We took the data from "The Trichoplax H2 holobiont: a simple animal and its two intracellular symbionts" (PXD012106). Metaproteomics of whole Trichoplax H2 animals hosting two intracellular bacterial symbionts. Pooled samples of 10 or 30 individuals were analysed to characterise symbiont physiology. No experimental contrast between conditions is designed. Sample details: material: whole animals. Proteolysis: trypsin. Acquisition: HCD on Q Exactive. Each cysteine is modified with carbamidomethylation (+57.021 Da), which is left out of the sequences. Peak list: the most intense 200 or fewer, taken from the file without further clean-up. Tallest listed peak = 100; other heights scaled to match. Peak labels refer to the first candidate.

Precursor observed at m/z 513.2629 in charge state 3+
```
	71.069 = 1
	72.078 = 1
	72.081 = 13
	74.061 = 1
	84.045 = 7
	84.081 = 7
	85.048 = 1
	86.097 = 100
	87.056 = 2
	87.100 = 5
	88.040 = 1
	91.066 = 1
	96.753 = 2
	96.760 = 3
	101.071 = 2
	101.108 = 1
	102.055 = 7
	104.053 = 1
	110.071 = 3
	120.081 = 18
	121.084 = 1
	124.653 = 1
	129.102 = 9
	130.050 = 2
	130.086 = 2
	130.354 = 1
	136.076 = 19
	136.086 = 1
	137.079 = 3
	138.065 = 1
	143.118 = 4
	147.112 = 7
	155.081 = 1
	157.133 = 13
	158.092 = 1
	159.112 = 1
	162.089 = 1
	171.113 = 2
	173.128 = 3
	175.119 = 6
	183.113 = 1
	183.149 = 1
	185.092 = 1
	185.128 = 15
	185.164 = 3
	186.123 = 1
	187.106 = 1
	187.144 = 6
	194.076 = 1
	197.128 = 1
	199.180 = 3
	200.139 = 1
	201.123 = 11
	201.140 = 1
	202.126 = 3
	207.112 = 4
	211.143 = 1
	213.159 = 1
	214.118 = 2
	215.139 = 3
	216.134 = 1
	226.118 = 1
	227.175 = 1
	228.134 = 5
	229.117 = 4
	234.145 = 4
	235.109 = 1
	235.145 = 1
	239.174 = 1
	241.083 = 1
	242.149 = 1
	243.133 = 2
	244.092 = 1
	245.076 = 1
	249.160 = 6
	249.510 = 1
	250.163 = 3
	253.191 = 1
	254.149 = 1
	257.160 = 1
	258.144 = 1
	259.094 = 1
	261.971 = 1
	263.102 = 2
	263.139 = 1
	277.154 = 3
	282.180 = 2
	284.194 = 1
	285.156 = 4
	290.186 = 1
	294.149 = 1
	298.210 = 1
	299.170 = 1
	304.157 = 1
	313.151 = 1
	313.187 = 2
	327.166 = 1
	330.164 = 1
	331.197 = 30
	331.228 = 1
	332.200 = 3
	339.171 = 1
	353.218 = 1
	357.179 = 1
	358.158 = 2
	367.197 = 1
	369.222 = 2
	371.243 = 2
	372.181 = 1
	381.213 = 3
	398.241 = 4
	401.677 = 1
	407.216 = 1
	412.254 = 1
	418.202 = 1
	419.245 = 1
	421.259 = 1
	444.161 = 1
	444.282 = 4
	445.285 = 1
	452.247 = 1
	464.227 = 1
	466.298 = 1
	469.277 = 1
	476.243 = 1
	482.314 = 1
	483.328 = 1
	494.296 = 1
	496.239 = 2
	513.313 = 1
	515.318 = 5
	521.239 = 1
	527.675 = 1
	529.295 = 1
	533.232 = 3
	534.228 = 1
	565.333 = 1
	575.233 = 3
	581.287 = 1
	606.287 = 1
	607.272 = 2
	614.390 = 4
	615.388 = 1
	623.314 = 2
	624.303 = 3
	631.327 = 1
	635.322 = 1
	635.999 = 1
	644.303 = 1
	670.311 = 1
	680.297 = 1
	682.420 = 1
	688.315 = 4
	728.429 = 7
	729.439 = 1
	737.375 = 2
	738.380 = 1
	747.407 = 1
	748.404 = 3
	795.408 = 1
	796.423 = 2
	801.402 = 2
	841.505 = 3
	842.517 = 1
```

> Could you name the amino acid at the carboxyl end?
It is lysine (K).

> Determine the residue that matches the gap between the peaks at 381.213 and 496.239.
That is a gap of 115.026, so it matches aspartate (D) (residue mass 115.027).

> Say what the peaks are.
147.112: y1
74.061: y1++
234.145: y2
381.213: y3
496.239: y4
624.303: y5
737.375: y6
216.134: b2
575.233: b5
688.315: b6
801.402: b7
129.102: y1-H2O
130.086: y1-NH3
606.287: y5-H2O
607.272: y5-NH3
327.166: b3-H2O
670.311: b6-H2O
644.303: b11-NH3++
101.108: a1
357.179: int LQD
84.045: immonium E-H2O
84.081: immonium K-NH3
86.097: immonium L/I
88.040: immonium D
101.071: immonium Q
102.055: immonium E
120.081: immonium F
85.048: immonium E-H2O 13C
87.100: immonium L/I 13C
121.084: immonium F 13C
738.380: y6 13C

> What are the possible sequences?
1. KSEDDLLLQDFSK (confidence 99%)
Another precursor seems to contribute: LAINVAIPSK, charge 2, m/z 513.32; its peaks: b2 185.128, b3 298.210, y3 331.197, b4 412.254, y4 444.282, y5 515.318, y6 614.390, y7 728.429